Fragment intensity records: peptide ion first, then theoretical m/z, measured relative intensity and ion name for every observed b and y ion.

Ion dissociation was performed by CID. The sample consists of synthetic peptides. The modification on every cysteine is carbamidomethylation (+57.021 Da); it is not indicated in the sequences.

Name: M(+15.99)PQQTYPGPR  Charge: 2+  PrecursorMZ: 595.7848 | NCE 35
245.095[0.06] = b2;
272.172[0.02] = y2;
329.193[0.06] = y3;
373.154[0.08] = b3;
409.711[0.03] = y7++;
426.246[1.00] = y4;
473.741[0.13] = y8++;
501.213[0.09] = b4;
522.267[0.15] = y9++;
589.309[0.42] = y5;
602.260[0.02] = b5;
690.357[0.28] = y6;
765.324[0.17] = b6;
818.416[0.33] = y7;
862.376[0.01] = b7;
919.398[0.01] = b8;
946.474[0.15] = y8;
1016.451[0.02] = b9;
1043.527[0.07] = y9

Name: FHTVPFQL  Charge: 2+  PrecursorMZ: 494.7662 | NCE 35
243.129[0.03] = b4++;
260.160[0.03] = y2;
365.190[0.03] = b6++;
386.182[0.01] = b3;
407.229[0.05] = y3;
429.219[1.00] = b7++;
485.251[0.41] = b4;
504.282[0.19] = y4;
582.303[0.01] = b5;
729.372[0.08] = b6;
857.430[0.13] = b7

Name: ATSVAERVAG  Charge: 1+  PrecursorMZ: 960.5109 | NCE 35
359.193[0.04] = b4;
402.246[0.50] = y4;
430.230[0.04] = b5;
531.289[0.07] = y5;
559.272[0.05] = b6;
602.326[0.07] = y6;
701.394[0.14] = y7;
715.373[1.00] = b7;
788.426[0.22] = y8;
814.442[0.24] = b8;
885.479[0.57] = b9;
889.474[0.05] = y9

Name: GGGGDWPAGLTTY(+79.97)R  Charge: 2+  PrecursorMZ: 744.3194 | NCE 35
344.120[0.04] = b5;
418.149[0.03] = y2;
479.723[0.03] = y8++;
519.196[0.05] = y3;
530.199[0.25] = b6;
572.763[0.25] = y9++;
620.244[0.23] = y4;
627.252[0.02] = b7;
630.276[0.03] = y10++;
658.787[0.25] = y11++;
687.298[0.06] = y12++;
698.289[0.08] = b8;
715.809[0.09] = y13++;
733.328[0.05] = y5;
755.311[0.02] = b9;
790.349[0.17] = y6;
861.387[0.08] = y7;
868.395[0.10] = b10;
958.439[1.00] = y8;
969.442[0.02] = b11;
1144.519[0.09] = y9;
1313.520[0.01] = b13

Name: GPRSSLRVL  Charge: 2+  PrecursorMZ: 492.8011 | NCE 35
231.170[0.07] = y2;
294.197[0.07] = y5++;
311.183[0.07] = b3;
377.720[1.00] = b7++;
387.271[0.41] = y3;
398.215[0.02] = b4;
415.764[0.09] = y7++;
427.254[0.22] = b8++;
464.290[0.09] = y8++;
485.247[0.20] = b5;
500.355[0.04] = y4;
587.388[0.11] = y5;
598.331[0.11] = b6;
674.420[0.39] = y6

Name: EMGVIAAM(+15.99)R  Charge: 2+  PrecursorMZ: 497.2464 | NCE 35
175.119[0.03] = y1;
232.618[0.04] = y4++;
261.090[0.06] = b2;
289.160[0.02] = y5++;
318.112[0.03] = b3;
322.154[0.09] = y2;
338.694[0.02] = y6++;
367.205[0.07] = y7++;
393.191[0.28] = y3;
417.180[0.19] = b4;
432.725[0.16] = y8++;
464.229[0.84] = y4;
530.264[0.11] = b5;
577.313[1.00] = y5;
601.301[0.15] = b6;
672.339[0.04] = b7;
676.381[0.04] = y6;
733.403[0.16] = y7;
819.374[0.02] = b8